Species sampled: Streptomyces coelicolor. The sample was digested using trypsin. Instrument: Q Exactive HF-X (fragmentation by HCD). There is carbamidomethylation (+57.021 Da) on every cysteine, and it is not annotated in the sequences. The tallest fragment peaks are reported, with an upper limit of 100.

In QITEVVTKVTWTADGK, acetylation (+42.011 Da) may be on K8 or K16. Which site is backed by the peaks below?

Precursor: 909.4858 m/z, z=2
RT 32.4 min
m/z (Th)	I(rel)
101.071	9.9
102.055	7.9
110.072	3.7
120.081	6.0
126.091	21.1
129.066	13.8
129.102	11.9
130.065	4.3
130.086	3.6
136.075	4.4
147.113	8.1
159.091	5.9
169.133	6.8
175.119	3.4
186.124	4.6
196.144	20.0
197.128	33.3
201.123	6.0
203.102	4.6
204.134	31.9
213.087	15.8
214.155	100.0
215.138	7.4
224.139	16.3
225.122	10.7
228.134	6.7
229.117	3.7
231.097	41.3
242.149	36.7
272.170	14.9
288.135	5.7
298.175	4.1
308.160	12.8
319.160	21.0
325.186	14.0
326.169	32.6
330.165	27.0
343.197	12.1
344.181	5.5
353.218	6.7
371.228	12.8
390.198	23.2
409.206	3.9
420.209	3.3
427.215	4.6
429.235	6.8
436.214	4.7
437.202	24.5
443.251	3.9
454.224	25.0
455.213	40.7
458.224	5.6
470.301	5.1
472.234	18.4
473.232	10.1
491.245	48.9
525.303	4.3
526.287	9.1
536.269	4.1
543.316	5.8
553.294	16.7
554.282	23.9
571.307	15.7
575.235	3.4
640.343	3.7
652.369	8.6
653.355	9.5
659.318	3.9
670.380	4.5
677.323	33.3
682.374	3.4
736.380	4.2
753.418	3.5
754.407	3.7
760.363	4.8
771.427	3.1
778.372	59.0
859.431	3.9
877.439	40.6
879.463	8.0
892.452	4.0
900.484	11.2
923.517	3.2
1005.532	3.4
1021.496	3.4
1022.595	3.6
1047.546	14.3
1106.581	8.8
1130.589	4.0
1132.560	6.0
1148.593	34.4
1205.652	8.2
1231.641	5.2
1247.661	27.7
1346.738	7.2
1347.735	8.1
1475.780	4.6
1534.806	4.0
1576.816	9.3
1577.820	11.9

The modification is located at K8, i.e. QITEVVTK(+42.01)VTWTADGK. The evidence from y5 at 491.245, y7 at 778.372 and y8 at 877.439 fits K8 and not K16.

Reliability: 0.99
Ion assignments:
147.11	y1
204.13	y2
319.16	y3
390.20	y4
491.25	y5
677.32	y6
778.37	y7
877.44	y8
1047.55	y9
1148.59	y10
1247.66	y11
1346.74	y12
1475.78	y13
1576.82	y14
242.15	b2
343.20	b3
472.23	b4
571.31	b5
670.38	b6
771.43	b7
129.10	y1-18
130.09	y1-17
186.12	y2-18
473.23	y5-18
659.32	y6-18
760.36	y7-18
859.43	y8-18
1130.59	y10-18
224.14	b2-18
225.12	b2-17
325.19	b3-18
326.17	b3-17
454.22	b4-18
455.21	b4-17
553.29	b5-18
554.28	b5-17
652.37	b6-18
653.36	b6-17
753.42	b7-18
923.52	b8-18
1022.60	b9-18
101.07	a1
214.16	a2
543.32	a5
900.48	prec-18^2
197.13	int IT-18
201.12	int VT
203.10	int TE-28
213.09	int TE-18
215.14	int IT
229.12	int EV
231.10	int TE
288.14	int TW
330.17	int TEV
344.18	int ITE
353.22	int VTK(+42.01)-18
371.23	int VTK(+42.01)
429.24	int TEVV
443.25	int ITEV
102.06	E immonium
126.09	K(ac)-17 immonium
159.09	W immonium
1347.74	y12+i
1577.82	y14+i